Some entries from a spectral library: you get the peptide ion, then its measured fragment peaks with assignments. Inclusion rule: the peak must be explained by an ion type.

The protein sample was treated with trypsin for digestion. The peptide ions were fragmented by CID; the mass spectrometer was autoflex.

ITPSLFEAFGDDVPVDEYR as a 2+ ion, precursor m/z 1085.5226
467.219;2 y3
574.287;3 int(PSLFE)
582.257;4 y4
645.321;2 int(PSLFEA)
659.371;4 b6
778.369;29 y6
788.419;6 b7
859.451;4 b8
877.440;2 y7
969.956;2 y17-17(2+)
978.451;26 y17(2+)
978.957;36 y17(2+) 13C
1006.525;11 b9
1107.507;2 y9
1164.516;9 y10
1311.576;2 y11
1312.584;2 y11 13C
1392.670;5 b13
1511.665;2 y13
1658.705;3 y14
2170.035;100 p
Match probability: 0.99

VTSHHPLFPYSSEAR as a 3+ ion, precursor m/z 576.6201
386.709;8 b7(2+)
405.188;19 y7(2+)
462.226;12 y4
549.262;48 y5
562.267;18 b5
712.323;26 y6
772.420;32 b7
809.379;100 y7
919.479;90 b8
956.463;23 y8
1166.580;33 y10
1303.631;16 y11
1628.777;10 y14
1727.854;82 p
Match probability: 0.99

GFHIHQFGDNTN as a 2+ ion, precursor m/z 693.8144
324.148;6 b3-18
331.127;13 y3-17
342.160;16 b3
455.237;22 b4
520.236;6 b9(2+)
592.300;18 b5
684.804;9 p-18(2+)
720.359;46 b6
795.314;5 y7
867.425;30 b7
924.444;7 b8
1039.480;15 b9
1045.466;7 y9
1153.517;72 b10
1164.507;20 y10-18
1237.542;28 b11-17
1254.563;100 b11
Match probability: 0.99